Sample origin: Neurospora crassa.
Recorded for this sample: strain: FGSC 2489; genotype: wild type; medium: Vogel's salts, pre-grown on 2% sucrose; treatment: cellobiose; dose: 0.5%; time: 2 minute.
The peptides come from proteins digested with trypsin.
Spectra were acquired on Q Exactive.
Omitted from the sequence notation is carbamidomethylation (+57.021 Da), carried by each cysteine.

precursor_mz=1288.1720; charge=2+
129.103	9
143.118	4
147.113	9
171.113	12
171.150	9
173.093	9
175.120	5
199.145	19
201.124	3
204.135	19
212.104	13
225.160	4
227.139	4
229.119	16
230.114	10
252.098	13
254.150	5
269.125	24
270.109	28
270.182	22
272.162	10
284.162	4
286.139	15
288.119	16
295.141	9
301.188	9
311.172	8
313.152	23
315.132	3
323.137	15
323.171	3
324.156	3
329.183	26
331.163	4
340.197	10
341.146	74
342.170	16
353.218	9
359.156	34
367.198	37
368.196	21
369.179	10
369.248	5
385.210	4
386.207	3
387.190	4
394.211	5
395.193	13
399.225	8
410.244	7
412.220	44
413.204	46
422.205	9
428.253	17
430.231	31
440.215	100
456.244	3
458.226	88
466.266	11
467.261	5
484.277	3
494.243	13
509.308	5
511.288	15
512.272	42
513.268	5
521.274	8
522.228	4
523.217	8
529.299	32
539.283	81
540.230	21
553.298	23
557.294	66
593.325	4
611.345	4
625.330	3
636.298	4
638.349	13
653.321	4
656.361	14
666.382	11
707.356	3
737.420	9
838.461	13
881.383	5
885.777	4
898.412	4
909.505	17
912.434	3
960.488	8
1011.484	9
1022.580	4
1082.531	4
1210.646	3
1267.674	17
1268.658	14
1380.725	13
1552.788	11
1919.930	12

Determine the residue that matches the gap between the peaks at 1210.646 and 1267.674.
Delta = 57.028; match: glycine (G) (residue mass 57.021).

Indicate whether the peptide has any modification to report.
No reportable modification.

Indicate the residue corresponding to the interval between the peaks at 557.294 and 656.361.
Peak-to-peak difference 99.067; matches valine (V), residue mass 99.068.

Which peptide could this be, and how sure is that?
EGTAVVVPGNVGDIGGMIATALSVYGK
Match confidence: 99%
Runners-up: nothing close

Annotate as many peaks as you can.
440.215: b5-H2O
458.226: b5
539.283: b6-H2O
341.146: b4-H2O
557.294: b6
367.198: y3
359.156: b4
529.299: a6
430.231: a5
270.109: b3-H2O
329.183: int(GTAV)
269.125: int(PGN)
553.298: y5
270.182: int(AVV)
368.196: int(VPGN)
204.135: y2
199.145: int(VV)
909.505: y9
1267.674: y13
288.119: b3
229.119: int(DI)
286.139: int(GDI)
656.361: b7
638.349: b7-H2O
838.461: y8
212.104: int(GTA-H2O)
171.113: int(AV)
666.382: y6
466.266: y4
272.162: int(TAV)
230.114: int(GTA)
737.420: y7
129.103: y1-H2O
147.113: y1
353.218: int(VVPG)
173.093: int(TA)
171.150: int(VV-CO)
254.150: int(VPG)
369.248: int(AVVV)
385.210: int(VGDI)
143.118: int(AV-CO)
331.163: a4
1022.580: y10
201.124: int(LS)
625.330: y13-H2O++
1210.646: y12

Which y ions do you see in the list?
y1, y2, y3, y4, y5, y6, y7, y8, y9, y10, y12 and y13.